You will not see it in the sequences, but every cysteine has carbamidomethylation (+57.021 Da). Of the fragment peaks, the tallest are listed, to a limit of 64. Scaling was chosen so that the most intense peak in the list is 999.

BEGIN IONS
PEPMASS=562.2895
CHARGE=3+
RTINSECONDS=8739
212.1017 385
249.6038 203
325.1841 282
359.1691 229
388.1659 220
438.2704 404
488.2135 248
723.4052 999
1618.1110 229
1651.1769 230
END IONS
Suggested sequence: PGGLLLGDVAPNFEANT - likely
Measured neutral mass: 1683.847 Da
Identified fragments:
- b3, 212.1017
- b4, 325.1841
- int(PNF), 359.1691
- b5, 438.2704
- int(PNFE), 488.2135
- b8, 723.4052

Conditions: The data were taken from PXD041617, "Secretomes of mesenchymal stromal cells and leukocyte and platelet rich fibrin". Species of origin: Homo sapiens. Conditions of this sample: material: L-PRF conditioned medium; extract: conditioned medium, 3 kDa ultrafiltration. The digesting enzyme was trypsin. Instrument: LTQ Orbitrap Elite (fragmentation by HCD).